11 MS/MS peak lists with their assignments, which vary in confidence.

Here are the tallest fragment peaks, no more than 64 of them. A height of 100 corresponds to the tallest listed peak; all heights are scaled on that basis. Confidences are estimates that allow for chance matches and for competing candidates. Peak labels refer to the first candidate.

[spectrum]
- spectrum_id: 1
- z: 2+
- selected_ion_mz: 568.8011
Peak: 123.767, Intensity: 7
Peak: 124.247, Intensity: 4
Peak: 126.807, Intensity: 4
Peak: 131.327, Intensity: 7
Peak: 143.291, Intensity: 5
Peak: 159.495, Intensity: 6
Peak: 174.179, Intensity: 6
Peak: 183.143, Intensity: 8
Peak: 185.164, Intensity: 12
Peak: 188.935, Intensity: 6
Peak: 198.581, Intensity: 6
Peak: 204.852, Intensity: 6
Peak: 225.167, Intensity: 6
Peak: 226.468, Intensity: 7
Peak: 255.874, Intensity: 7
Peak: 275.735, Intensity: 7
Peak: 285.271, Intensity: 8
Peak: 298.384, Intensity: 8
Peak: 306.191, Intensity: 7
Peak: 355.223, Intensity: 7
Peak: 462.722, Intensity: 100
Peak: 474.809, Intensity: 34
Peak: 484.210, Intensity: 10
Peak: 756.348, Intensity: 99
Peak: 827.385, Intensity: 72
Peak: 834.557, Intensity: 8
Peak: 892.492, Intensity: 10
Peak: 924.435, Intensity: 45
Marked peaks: 462.722 = y10++; 756.348 = y8+; 827.385 = y9+; 924.435 = y10+; 185.164 = a2+
Peptide: VIPAGSSSSFGK, probability 90%
Calculated mass: 1135.5873 Da | Precursor mass error: +0.3 ppm | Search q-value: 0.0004 | Protein match: Small ribosomal subunit protein uS17z (RPS11A, P16181) | Precursor neutral mass: 1135.588 Da

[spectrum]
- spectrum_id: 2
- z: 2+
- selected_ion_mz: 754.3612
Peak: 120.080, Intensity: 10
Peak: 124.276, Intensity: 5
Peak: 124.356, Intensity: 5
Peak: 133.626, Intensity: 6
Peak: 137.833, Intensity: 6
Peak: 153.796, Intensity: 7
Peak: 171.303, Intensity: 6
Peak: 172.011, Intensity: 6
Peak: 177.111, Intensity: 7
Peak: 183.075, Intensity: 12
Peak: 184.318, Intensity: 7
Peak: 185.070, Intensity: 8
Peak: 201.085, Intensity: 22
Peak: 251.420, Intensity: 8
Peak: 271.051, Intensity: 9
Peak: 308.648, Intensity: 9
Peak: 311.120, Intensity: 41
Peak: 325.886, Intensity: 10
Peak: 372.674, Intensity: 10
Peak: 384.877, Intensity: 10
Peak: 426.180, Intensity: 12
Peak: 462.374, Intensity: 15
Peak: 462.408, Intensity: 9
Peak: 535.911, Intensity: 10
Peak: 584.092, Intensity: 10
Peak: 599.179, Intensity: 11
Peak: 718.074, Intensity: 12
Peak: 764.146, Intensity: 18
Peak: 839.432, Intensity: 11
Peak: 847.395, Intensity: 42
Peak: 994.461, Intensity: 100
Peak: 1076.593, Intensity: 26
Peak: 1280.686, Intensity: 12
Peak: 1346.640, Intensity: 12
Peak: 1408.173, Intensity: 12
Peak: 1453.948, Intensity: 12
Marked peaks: 994.461 = y8+; 847.395 = y7+; 201.085 = b2+; 183.075 = b2-H2O+; 120.080 = imm. F
Peptide: EAEALFTSSMFFK, probability 90%
Calculated mass: 1506.7065 Da | Precursor mass error: +0.9 ppm | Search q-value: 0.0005 | Protein match: Probable disease resistance protein At5g45510 (At5g45510, Q8VZC7) | Precursor neutral mass: 1506.708 Da

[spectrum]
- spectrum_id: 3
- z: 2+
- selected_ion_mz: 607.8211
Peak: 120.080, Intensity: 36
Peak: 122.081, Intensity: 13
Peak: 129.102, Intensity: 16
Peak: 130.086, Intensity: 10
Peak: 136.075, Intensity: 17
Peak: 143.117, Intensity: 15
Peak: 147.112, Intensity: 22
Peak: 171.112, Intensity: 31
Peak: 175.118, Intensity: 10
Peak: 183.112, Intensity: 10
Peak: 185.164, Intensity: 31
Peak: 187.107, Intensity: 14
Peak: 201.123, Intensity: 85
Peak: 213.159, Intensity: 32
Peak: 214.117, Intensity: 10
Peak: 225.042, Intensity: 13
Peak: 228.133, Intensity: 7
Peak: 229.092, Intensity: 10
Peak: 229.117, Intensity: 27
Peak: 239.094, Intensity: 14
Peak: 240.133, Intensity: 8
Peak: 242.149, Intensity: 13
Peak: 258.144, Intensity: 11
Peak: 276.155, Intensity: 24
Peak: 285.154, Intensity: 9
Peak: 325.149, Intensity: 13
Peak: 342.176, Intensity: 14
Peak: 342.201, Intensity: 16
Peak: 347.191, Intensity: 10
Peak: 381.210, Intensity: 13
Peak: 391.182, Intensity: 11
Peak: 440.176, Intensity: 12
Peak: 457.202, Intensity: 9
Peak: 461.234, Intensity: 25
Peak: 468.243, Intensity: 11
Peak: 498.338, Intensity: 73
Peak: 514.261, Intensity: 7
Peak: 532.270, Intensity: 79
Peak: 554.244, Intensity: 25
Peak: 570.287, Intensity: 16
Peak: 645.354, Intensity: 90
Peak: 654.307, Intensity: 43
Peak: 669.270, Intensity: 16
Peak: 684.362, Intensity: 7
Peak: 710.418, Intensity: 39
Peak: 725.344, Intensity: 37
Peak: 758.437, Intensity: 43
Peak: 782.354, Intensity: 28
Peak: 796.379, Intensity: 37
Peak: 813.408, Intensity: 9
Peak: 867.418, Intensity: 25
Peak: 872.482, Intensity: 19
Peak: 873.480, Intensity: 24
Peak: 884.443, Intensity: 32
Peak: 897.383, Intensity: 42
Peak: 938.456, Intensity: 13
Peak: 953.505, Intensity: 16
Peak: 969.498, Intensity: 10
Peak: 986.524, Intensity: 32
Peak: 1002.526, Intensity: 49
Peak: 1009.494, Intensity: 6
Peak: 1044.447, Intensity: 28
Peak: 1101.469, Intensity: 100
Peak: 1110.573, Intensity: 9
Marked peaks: 645.354 = y6+; 201.123 = a2+; 532.270 = y5+; 758.437 = y7+; 986.524 = y9+; 229.117 = b2+; 461.234 = y4+; 276.155 = y2+; 147.112 = y1+; 872.482 = y8+; 570.287 = b5+; 129.102 = y1-H2O+; 342.176 = internal LNN; 325.149 = b3-H2O+; 440.176 = b4-NH3+; 258.144 = y2-H2O+; 347.191 = y3+; 130.086 = y1-NH3+; 969.498 = y9-NH3+; 457.202 = b4+; 514.261 = y5-H2O+
Peptide: DLNNLLANAEK, probability 99%
Calculated mass: 1213.6303 Da | Precursor mass error: -2.2 ppm | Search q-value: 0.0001 | Protein match: SWI/SNF complex component SNF12 homolog (At5g14170, Q9FMT4) | Precursor neutral mass: 1213.628 Da

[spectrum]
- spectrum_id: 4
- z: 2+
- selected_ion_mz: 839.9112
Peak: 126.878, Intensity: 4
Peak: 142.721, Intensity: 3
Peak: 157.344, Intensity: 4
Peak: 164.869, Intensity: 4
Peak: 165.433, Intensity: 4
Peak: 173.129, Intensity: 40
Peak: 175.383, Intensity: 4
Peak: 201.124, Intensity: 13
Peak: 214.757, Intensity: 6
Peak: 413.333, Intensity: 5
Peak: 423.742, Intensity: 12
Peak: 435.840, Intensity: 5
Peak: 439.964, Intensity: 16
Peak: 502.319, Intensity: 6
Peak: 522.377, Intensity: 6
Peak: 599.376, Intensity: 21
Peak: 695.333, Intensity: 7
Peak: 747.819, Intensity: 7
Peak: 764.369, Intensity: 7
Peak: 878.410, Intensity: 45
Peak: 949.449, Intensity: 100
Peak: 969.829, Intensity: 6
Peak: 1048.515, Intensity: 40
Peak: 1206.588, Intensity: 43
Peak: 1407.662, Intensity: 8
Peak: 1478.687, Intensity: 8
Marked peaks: 949.449 = y9+; 878.410 = y8+; 1206.588 = y12+; 1048.515 = y10+; 173.129 = a2+; 201.124 = b2+; 1478.687 = y15+; 1407.662 = y14+; 764.369 = y7+; 695.333 = y14-H2O++
Peptide: TVASNGTVANGGDNVFR, probability 90%
Calculated mass: 1677.8071 Da | Precursor mass error: +0.5 ppm | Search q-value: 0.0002 | Precursor neutral mass: 1677.808 Da

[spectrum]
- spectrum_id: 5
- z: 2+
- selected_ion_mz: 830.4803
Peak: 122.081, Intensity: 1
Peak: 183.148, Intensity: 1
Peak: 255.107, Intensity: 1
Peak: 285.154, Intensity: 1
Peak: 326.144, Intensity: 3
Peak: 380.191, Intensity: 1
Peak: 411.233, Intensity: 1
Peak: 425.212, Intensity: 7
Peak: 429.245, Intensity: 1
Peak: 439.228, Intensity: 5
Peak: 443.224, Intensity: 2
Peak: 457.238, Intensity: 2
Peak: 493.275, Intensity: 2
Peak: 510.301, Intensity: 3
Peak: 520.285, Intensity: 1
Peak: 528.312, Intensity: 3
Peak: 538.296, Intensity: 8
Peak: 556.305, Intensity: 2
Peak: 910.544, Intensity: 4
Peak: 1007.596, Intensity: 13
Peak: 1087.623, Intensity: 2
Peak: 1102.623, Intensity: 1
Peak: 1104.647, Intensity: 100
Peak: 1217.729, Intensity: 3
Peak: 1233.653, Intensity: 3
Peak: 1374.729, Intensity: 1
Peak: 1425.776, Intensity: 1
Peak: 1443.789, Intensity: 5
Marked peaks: 1104.647 = y11+; 1007.596 = y10+; 538.296 = b7-H2O+; 425.212 = b6-H2O+; 910.544 = y9+; 1217.729 = y12+; 528.312 = a7+; 556.305 = b7+; 443.224 = b6+; 1087.623 = y11-NH3+; 493.275 = internal PPQGL; 380.191 = internal PPQG; 285.154 = b4+
Peptide: VAGGGTIPPPQGLLGLGR, probability 90%
Calculated mass: 1658.9468 Da | Precursor mass error: -0.4 ppm | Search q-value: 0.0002 | Precursor neutral mass: 1658.946 Da

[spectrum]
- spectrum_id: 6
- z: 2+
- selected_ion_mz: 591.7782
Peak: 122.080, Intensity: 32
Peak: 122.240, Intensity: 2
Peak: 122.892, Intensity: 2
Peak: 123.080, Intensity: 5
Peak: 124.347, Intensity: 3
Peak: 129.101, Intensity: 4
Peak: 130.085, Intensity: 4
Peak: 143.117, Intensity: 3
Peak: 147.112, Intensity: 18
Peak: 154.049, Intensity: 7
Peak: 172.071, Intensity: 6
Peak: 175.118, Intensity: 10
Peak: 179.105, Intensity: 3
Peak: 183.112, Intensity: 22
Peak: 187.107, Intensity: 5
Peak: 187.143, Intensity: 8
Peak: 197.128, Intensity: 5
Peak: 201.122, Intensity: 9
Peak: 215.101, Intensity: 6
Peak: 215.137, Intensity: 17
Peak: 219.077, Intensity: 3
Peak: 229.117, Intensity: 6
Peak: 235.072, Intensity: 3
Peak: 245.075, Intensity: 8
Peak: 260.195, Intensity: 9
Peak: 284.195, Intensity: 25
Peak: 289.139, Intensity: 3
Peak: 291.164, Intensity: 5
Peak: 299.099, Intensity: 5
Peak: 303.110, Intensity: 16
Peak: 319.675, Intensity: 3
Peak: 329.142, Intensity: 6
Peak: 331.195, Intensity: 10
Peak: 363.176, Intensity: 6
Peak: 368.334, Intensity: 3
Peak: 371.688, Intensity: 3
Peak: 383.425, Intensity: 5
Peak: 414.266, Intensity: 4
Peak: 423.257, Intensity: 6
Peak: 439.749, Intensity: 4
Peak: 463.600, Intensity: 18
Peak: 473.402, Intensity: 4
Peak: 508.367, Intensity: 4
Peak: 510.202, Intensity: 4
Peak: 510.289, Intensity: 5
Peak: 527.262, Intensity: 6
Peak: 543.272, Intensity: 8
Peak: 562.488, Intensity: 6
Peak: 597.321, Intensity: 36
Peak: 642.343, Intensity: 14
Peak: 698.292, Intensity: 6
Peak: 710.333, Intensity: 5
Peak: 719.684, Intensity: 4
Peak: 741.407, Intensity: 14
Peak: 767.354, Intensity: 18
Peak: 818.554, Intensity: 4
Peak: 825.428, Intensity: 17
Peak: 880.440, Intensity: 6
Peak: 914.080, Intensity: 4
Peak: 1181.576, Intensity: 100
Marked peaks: 767.354 = y7+; 147.112 = y1+; 303.110 = b3+; 172.071 = b2+; 880.440 = y8+; 710.333 = y6+; 129.101 = y1-H2O+; 130.085 = y1-NH3+
Peptide: NGMLGPDYSTK, probability 90%
Calculated mass: 1181.5387 Da | Precursor mass error: +2.7 ppm | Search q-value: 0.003 | Precursor neutral mass: 1181.542 Da

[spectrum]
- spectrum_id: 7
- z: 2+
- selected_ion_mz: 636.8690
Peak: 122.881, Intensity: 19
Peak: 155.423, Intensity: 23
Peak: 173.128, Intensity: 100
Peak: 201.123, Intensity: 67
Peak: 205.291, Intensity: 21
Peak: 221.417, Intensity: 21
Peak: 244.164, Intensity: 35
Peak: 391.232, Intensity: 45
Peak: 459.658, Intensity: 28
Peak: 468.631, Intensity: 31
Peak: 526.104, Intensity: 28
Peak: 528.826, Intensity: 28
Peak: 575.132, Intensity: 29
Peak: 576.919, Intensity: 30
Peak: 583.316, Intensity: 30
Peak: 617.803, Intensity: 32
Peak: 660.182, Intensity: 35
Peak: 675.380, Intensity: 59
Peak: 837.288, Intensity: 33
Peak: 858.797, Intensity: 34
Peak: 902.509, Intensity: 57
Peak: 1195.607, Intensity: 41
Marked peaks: 173.128 = a2+; 201.123 = b2+; 675.380 = y6+; 902.509 = y8+; 391.232 = y3+; 244.164 = y2+
Peptide: TVVANIANVFPK, probability 90%
Calculated mass: 1271.7238 Da | Precursor mass error: -0.3 ppm | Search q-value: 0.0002 | Precursor neutral mass: 1271.723 Da

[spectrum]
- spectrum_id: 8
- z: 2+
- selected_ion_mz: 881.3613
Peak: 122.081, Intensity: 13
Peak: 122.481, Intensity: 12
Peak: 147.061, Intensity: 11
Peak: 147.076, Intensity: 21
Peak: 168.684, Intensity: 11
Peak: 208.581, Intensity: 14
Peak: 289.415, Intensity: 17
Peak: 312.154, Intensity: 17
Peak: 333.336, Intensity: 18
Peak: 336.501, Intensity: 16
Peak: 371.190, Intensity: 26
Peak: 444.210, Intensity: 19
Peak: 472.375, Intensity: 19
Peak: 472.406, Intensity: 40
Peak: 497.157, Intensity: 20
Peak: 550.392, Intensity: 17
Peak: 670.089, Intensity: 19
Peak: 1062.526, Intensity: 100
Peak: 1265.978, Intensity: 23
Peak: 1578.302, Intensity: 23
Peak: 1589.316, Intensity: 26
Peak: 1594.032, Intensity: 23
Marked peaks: -
Peptide: unassigned
Precursor neutral mass: 1760.708 Da

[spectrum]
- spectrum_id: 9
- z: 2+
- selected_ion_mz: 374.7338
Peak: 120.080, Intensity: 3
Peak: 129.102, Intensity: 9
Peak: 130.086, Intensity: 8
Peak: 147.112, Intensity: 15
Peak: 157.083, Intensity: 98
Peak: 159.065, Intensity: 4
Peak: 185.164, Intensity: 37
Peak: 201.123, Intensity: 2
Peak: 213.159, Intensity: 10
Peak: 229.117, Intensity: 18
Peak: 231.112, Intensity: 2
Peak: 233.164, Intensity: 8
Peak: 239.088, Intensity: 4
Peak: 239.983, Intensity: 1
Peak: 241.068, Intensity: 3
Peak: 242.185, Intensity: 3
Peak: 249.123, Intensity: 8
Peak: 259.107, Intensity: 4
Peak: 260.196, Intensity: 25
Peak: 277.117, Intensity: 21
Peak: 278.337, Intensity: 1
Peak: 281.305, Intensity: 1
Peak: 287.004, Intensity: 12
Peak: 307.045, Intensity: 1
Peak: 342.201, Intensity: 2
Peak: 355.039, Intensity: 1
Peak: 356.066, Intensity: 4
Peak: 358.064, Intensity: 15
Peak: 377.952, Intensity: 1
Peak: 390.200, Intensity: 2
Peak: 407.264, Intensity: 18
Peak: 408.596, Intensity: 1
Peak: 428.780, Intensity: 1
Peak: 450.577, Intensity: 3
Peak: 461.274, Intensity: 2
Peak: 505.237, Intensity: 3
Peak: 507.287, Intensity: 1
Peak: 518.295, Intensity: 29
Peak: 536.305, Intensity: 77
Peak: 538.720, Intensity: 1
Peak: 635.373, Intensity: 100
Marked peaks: -
Peptide: unassigned
Precursor neutral mass: 747.453 Da

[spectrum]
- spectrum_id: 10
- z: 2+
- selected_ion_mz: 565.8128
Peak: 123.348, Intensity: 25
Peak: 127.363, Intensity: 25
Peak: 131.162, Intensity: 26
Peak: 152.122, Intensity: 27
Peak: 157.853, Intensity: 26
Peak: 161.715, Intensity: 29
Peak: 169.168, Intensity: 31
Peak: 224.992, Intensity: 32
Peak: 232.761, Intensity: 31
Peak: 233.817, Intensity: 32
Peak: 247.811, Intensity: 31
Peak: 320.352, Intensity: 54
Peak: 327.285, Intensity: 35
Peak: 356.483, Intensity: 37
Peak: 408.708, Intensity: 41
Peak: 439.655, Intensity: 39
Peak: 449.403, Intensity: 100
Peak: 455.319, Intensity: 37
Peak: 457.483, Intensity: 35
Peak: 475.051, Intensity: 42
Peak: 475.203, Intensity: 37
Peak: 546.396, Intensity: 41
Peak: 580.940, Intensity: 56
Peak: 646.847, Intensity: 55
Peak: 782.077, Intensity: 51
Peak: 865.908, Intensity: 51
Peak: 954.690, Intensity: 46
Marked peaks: -
Peptide: no confident match
Precursor neutral mass: 1129.611 Da

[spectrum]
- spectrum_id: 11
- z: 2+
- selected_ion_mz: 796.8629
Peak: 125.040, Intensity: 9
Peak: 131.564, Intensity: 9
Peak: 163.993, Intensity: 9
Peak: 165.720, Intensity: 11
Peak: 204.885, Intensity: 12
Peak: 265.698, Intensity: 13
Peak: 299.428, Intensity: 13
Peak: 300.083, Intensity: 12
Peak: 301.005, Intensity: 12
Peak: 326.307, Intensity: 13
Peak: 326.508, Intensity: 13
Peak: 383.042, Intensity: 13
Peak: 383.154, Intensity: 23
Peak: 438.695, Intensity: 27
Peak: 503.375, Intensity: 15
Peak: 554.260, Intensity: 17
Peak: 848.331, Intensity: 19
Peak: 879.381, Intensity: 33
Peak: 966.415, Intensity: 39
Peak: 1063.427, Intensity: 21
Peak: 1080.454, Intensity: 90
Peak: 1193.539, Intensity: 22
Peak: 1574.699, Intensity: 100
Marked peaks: -
Peptide: no peptide assigned
Precursor neutral mass: 1591.711 Da

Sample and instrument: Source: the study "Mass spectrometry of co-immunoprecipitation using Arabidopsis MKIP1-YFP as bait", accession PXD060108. Biological source: Arabidopsis thaliana. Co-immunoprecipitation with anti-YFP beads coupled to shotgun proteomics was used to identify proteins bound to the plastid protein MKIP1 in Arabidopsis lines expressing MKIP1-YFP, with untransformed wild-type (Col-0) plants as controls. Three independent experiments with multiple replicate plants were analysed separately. Proteolytic enzyme: trypsin. For these measurements the instrument was Q Exactive. The software merged each recognised isotope cluster into one peak at charge 1.